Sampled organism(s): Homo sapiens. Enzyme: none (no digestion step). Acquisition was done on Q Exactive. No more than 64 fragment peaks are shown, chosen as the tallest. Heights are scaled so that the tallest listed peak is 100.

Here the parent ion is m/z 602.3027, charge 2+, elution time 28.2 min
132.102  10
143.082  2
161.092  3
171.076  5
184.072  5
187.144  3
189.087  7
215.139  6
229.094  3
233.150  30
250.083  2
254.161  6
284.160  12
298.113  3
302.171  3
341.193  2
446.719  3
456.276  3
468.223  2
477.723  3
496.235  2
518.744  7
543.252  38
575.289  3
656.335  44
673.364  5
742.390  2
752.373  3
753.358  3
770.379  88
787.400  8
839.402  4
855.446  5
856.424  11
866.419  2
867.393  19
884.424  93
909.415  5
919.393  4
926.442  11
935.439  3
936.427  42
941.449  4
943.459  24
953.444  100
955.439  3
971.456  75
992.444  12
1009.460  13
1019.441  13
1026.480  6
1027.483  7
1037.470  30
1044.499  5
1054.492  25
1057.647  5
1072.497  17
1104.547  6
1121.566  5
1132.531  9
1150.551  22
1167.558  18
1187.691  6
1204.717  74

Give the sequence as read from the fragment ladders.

The uncharged mass of the precursor at m/z 602.3027 (2+) is 1202.591 Da.

Reading the b ions from the N-terminus, with a proton (1.007) as the start:
b2 254.161: +253.154 = a gap consistent with P + R
b3 341.193: +87.032 = S
b5 543.252: +202.059 = a gap consistent with A + M, or C + V, or D + S
b6 656.335: +113.083 = L/I
b7 770.379: +114.044 = N
b8 884.424: +114.045 = N
b9 971.456: +87.032 = S
b10 1072.497: +101.041 = T
Remainder from the last b ion to MH+ minus water: 113.09 = L/I

Together the steps give [253.154 Da]S[202.059 Da]LNNSTL, with each open stretch written as its mass. Any L could be I.

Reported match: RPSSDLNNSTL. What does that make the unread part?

RP weighs 253.154, for the gap of 253.154.
SD weighs 202.059, for the gap of 202.059.
Whole peptide: calculated 1202.589 Da, measured 1202.591.

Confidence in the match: almost certain
Peak assignments: 132.102 y1+; 161.092 internal ST-CO; 171.076 internal ST-H2O; 189.087 internal ST; 215.139 y2-H2O+; 229.094 internal NN; 233.150 y2+; 254.161 b2+; 302.171 y3-H2O+; 341.193 b3+; 543.252 b5+; 656.335 b6+; 742.390 a7+; 752.373 b7-H2O+; 753.358 b7-NH3+; 770.379 b7+; 856.424 a8+; 866.419 b8-H2O+; 867.393 b8-NH3+; 884.424 b8+; 943.459 a9+; 953.444 b9-H2O+; 971.456 b9+; 1054.492 b10-H2O+; 1072.497 b10+